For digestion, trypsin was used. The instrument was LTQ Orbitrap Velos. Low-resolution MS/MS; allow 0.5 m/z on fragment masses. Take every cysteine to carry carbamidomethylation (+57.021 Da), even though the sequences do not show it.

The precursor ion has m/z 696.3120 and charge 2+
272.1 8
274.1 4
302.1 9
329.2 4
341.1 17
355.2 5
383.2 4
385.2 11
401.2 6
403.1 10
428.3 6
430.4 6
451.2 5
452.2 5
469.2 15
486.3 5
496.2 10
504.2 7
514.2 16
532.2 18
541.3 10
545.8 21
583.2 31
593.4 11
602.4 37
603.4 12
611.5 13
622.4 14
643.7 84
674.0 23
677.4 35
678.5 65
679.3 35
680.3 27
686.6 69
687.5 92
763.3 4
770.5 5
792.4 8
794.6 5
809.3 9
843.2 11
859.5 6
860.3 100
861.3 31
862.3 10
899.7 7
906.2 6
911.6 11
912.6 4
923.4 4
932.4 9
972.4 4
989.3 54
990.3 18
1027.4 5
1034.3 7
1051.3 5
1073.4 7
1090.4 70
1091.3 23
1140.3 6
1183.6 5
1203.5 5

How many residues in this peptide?
It has 11 residues.

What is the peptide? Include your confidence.
MGITEYNNQCR(+6)
Confidence in the match: 0.99

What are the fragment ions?
274.1 = a(3)+; 302.1 = b(3)+; 341.1 = y(2)+; 385.2 = b(4)-H2O+; 403.1 = b(4)+; 451.2 = y(3)-H2O+; 469.2 = y(3)+; 504.2 = a(5)+; 514.2 = b(5)-H2O+; 532.2 = b(5)+; 545.8 = y(8)++; 583.2 = y(4)+; 593.4 = y(9)-H2O++; 602.4 = y(9)++; 687.5 = precursor-H2O++; 792.4 = b(7)-NH3+; 809.3 = b(7)+; 843.2 = y(6)-NH3+; 860.3 = y(6)+; 861.3 = y(6)+ isotope; 906.2 = b(8)-NH3+; 923.4 = b(8)+; 972.4 = y(7)-NH3+; 989.3 = y(7)+; 990.3 = y(7)+ isotope; 1034.3 = b(9)-NH3+; 1051.3 = b(9)+; 1073.4 = y(8)-NH3+; 1090.4 = y(8)+; 1091.3 = y(8)+ isotope; 1203.5 = y(9)+

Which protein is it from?
Isoleucine--tRNA ligase, cytoplasmic (IARS1, P41252), residues 111 to 121.

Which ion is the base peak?
The peak at m/z 860.3 is the ion y(6)+, which here means the last 6 residues (YNNQCR), charge 1+.